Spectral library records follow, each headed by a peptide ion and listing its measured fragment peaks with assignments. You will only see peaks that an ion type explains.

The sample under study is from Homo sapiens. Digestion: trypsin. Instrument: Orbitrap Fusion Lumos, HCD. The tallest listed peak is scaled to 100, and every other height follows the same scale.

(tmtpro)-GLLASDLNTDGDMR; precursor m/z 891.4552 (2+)
158.0923	3	y1-NH3
175.1188	12	y1
289.1328	3	y2-NH3
305.2143	4	intact tag
306.1593	100	y2
362.2362	9	b1
447.3259	5	a2
461.1815	2	y4-NH3
475.3202	16	b2
478.2078	41	y4
560.4095	2	a3
588.4045	14	b3
659.4416	11	b4
694.2817	2	y6
746.4736	3	b5
808.3265	2	y7
861.5009	15	b6
921.4089	23	y8
922.4114	26	y8 isotope
974.5851	3	b7
1088.6257	2	b8
1123.4690	4	y10
1194.5052	5	y11
1304.7028	3	b10
1307.5928	3	y12
Conf.: confident

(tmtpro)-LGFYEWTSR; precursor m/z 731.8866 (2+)
120.0810	10	imm F
136.0759	17	imm Y
158.0925	14	y1-NH3
159.0918	44	imm W
175.1190	52	y1
245.1246	18	y2-NH3
262.1510	16	y2
305.2146	28	intact tag
346.1724	14	y3-NH3
363.1988	13	y3
390.3039	27	a1
418.2991	49	b1
475.3206	20	b2
497.2037	10	int GFYE
532.2514	10	y4-NH3
549.2784	92	y4
594.3950	12	a3
622.3892	40	b3
678.3213	13	y5
722.8809	19	precursor-H2O 2+
757.4570	8	a4
785.4523	34	b4
841.3847	19	y6
886.5005	17	a5
914.4948	100	b5
988.4525	14	y7
1045.4739	87	y8
1100.5734	17	b6
1201.6218	8	b7
Conf.: confident

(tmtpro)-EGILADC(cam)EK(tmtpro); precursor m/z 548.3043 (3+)
157.1333	3	int LA-CO
159.0763	3	int AD-CO
185.1281	2	int LA
187.0711	2	int AD
262.0854	3	int C(cam)E-CO
276.0645	5	int DC(cam)
281.6794	2	y2-H2O 2+
290.0801	3	int C(cam)E
300.1551	5	int LAD
305.2143	8	intact tag
347.1017	2	int ADC(cam)
361.6949	4	y3-H2O 2+
370.7004	4	y3 2+
434.2573	10	b1
451.3203	65	y1
491.2790	41	b2
562.3526	11	y2-H2O
576.3683	27	a3
580.3632	36	y2
604.3631	100	b3
689.4526	4	a4
717.4474	39	b4
740.3939	14	y3
788.4843	9	b5
837.4103	2	y4-H2O
855.4209	9	y4
903.5118	12	b6
926.4601	4	y5
Conf.: confident